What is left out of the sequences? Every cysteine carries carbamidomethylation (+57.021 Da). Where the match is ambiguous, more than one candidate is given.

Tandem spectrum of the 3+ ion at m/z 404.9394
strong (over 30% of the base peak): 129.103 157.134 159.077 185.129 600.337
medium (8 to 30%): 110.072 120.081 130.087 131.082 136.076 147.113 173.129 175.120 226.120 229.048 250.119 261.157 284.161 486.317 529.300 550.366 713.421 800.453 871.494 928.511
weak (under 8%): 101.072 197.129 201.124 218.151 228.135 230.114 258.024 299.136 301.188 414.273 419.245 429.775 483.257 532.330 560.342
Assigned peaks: 147.113 (y(1)); 261.157 (y(2)); 131.082 (y(2) 2+); 560.342 (y(5)); 429.775 (y(8) 2+); 486.317 (y(9) 2+); 550.366 (y(10) 2+); 129.103 (y(1)-H2O); 130.087 (y(1)-NH3)
Peptide: IKLGLKSLVNK (strong)
Chemical formula: C56H105N15O14
Calculated mass: 1211.7965 Da
Intensity explained: 29%
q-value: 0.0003
Neutral mass: 1211.796 Da

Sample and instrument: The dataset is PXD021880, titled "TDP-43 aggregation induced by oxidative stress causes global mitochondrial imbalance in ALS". The sample is from Mus musculus. Digestion: trypsin. Which instrument? Q Exactive HF. Fragment peaks have been charge-reduced to 1+ wherever their charge could be determined.